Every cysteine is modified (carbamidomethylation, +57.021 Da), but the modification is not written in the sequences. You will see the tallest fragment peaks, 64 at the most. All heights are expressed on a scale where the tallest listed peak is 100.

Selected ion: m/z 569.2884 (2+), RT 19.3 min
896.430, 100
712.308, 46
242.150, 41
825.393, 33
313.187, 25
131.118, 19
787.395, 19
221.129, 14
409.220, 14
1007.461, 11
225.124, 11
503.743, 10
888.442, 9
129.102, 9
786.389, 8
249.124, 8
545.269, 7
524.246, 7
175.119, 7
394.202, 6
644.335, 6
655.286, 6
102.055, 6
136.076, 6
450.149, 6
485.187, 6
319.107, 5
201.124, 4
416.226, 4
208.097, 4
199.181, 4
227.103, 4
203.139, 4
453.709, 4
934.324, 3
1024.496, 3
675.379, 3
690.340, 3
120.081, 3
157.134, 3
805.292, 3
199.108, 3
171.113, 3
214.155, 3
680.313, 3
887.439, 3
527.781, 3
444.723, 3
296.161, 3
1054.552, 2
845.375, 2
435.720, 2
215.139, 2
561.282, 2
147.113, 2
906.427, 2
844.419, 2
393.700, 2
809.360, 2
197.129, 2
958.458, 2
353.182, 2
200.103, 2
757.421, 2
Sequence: LQALGMDAYR
Certainty: 0.99
Lower-ranked matches: none close
PTMs: none
Monoisotopic mass: 1136.5648 Da
Error: -2.3 ppm
Explained intensity: 60%
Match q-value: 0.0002
Protein: Penicillin-binding protein activator LpoA (lpoA, Q9KUE0)
Taxon: Vibrio cholerae
Residues the ladder does not order: A8-Y9
Assignments:
136.076 immonium Y
171.113 internal LG
175.119 y1
200.103 internal QA
214.155 a2
225.124 b2-17
242.150 b2
296.161 b3-17
313.187 b3
409.220 y3
503.743 y9-18(2+)
524.246 y4
655.286 y5
712.308 y6
825.393 y7
896.430 y8
1007.461 y9-17
1024.496 y9

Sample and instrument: Derived from Vibrio cholerae O1 biovar El Tor str. N16961. Recorded for this sample: strain: N16961; material: membrane fraction; fraction: gel band 10. Proteins were cut into peptides with trypsin. The spectra were recorded on Orbitrap Fusion Lumos.